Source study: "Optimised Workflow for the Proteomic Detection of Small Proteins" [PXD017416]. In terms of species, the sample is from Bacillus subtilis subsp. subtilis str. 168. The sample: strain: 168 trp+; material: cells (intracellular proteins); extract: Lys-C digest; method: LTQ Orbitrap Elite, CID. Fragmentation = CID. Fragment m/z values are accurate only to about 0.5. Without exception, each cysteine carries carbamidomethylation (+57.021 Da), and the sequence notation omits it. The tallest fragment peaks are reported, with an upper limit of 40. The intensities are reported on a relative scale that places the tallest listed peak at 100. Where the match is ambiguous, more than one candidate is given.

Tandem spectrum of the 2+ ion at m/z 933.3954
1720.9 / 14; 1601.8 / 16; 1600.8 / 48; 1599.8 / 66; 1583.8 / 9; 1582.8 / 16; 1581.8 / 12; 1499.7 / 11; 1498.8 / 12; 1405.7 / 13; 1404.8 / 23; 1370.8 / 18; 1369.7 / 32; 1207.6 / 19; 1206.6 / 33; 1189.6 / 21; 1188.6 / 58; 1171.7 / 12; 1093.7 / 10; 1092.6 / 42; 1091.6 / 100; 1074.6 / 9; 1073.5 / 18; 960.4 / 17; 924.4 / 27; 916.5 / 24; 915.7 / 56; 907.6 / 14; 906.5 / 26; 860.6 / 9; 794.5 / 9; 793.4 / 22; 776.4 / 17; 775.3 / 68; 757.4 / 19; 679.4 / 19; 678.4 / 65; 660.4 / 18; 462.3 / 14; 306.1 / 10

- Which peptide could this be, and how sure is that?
  HETEYDGQLDSEWEK (prob. 0.99)

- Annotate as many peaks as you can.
  y3 = 462.3, b5 = 660.4, y5 = 678.4, y5 isotope = 679.4, b6-18 = 757.4, b6 = 775.3, y6 = 793.4, y6 isotope = 794.5, b14^2+ = 860.6, y7 = 906.5, y7 isotope = 907.6, prec-18^2+ = 924.4, b8 = 960.4, b9 = 1073.5, b9 isotope = 1074.6, y9 = 1091.6, y9 isotope = 1092.6, b10 = 1188.6, y10 = 1206.6, y10 isotope = 1207.6, y11 = 1369.7, y11 isotope = 1370.8, b12 = 1404.8, b12 isotope = 1405.7, y12 = 1498.8, y12 isotope = 1499.7, y13-18 = 1581.8, y13-17 = 1582.8, y13-17 isotope = 1583.8, y13 = 1599.8, y13 isotope = 1600.8

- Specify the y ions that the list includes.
  y3, y5, y6, y7, y9, y10, y11, y12 and y13.

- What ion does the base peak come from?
  The peak at m/z 1091.6 belongs to y9, i.e. the last 9 residues (GQLDSEWEK), charge 1+.